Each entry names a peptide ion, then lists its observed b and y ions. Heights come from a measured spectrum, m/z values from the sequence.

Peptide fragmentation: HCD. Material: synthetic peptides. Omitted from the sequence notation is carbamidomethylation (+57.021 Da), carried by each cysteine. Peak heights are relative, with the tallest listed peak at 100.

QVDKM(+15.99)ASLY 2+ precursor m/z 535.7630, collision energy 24
182.0812 / 100 (y1)
228.1343 / 11 (b2)
295.1652 / 41 (y2)
382.1973 / 7 (y3)
388.6840 / 7 (b7++)
445.2260 / 25 (b8++)
776.3607 / 22 (b7)
843.3917 / 33 (y7)
889.4448 / 48 (b8)

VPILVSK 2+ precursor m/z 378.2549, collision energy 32
147.1128 / 21 (y1)
197.1284 / 13 (b2)
234.1448 / 82 (y2)
310.2125 / 4 (b3)
328.7207 / 97 (y6++)
333.2133 / 49 (y3)
423.2966 / 18 (b4)
446.2973 / 100 (y4)
559.3813 / 60 (y5)
656.4341 / 42 (y6)

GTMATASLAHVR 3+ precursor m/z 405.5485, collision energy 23
159.0764 / 25 (b2)
175.1190 / 6 (y1)
206.1268 / 3 (y3++)
241.6453 / 3 (y4++)
274.1874 / 6 (y2)
290.1169 / 5 (b3)
298.1874 / 6 (y5++)
341.7034 / 24 (y6++)
361.1540 / 3 (b4)
377.2219 / 33 (y7++)
411.2463 / 18 (y3)
427.7458 / 78 (y8++)
462.2017 / 2 (b5)
463.2643 / 100 (y9++)
482.2834 / 35 (y4)
528.7845 / 62 (y10++)
533.2388 / 1 (b6)
595.3674 / 14 (y5)
682.3995 / 39 (y6)
753.4366 / 27 (y7)
854.4843 / 18 (y8)
925.5214 / 5 (y9)

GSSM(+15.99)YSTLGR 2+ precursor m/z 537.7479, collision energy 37
145.0608 / 4 (b2)
175.1190 / 11 (y1)
232.0928 / 4 (b3)
232.1404 / 15 (y2)
345.2245 / 10 (y3)
379.1282 / 1 (b4)
446.2722 / 25 (y4)
533.3042 / 72 (y5)
696.3675 / 100 (y6)
843.4029 / 4 (y7)
930.4349 / 1 (y8)